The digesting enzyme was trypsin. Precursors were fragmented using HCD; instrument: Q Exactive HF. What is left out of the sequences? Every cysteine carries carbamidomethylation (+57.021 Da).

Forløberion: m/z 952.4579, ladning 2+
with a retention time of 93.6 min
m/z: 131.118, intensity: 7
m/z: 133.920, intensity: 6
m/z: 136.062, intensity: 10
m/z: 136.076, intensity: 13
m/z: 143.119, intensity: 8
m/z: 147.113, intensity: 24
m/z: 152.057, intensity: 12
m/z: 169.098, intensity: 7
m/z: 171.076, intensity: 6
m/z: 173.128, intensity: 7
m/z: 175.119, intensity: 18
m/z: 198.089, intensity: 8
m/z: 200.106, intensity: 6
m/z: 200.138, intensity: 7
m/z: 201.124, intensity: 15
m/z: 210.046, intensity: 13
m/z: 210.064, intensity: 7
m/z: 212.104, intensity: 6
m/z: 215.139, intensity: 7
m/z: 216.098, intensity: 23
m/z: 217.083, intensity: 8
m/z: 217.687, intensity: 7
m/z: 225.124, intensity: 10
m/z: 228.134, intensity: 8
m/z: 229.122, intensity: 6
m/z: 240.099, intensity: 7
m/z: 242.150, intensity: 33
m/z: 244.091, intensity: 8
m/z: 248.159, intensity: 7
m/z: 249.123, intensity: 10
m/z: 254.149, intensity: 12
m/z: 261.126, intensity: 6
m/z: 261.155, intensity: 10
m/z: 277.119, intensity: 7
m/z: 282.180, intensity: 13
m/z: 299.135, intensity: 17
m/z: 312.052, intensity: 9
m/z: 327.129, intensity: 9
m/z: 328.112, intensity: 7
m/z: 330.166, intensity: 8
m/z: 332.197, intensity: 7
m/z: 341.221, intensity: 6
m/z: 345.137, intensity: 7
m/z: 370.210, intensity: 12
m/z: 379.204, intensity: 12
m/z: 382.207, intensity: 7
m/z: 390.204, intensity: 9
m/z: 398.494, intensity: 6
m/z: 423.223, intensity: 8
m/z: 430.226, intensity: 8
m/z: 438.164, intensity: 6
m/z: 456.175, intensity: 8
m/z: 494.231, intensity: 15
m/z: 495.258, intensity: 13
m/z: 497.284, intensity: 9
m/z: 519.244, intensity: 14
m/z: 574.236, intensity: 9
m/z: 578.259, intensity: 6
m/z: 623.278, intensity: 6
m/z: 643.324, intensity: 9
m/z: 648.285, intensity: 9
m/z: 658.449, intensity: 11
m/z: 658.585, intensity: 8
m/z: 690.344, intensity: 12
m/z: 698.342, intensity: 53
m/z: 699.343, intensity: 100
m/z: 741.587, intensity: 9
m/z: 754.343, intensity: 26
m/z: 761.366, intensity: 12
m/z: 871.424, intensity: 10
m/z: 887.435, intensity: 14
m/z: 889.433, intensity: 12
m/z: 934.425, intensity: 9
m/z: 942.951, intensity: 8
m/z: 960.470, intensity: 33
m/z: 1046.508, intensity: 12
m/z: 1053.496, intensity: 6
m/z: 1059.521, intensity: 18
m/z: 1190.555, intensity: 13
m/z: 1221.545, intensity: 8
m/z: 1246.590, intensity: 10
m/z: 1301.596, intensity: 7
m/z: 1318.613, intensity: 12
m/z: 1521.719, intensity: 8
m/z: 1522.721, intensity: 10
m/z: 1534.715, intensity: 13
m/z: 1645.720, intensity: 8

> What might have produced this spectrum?
LQQSEQMVAQLEEENK
Probability correct: 99%
Alternatives: none close

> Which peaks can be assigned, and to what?
242.150 b2, 960.470 y8, 147.113 y1, 1059.521 y9, 519.244 y4, 1534.715 y13, 1190.555 y10, 370.210 b3, 1318.613 y11, 761.366 y6, 889.433 y7, 871.424 y7-H2O, 225.124 b2-NH3, 261.155 y2, 648.285 y5, 390.204 y3, 1645.720 y14-NH3, 1301.596 y11-NH3

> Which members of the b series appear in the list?
b2 and b3.

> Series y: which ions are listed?
y1, y2, y3, y4, y5, y6, y7, y8, y9, y10, y11 and y13.